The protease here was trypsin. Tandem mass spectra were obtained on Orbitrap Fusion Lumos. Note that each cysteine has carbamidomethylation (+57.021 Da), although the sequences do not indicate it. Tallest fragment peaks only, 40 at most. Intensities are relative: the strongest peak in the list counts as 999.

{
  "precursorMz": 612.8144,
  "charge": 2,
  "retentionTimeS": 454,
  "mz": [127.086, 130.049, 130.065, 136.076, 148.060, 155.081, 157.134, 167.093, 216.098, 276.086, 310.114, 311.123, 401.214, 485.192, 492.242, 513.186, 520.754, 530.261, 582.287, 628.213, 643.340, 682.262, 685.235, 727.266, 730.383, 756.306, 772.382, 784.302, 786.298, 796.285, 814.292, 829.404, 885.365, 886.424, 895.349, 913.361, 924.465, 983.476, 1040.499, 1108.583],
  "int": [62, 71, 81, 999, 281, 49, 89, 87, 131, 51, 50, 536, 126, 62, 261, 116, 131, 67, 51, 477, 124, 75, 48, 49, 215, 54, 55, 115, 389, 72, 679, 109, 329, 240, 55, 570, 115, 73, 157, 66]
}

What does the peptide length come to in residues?
Length: 12 residues.

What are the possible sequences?
- ALGPGGELEPER (99%)

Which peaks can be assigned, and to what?
157.134 is a2, 401.214 is y3, 492.242 is y9^2+, 520.754 is y10^2+, 530.261 is y4, 582.287 is b7, 643.340 is y5, 772.382 is y6, 829.404 is y7, 886.424 is y8, 983.476 is y9, 1040.499 is y10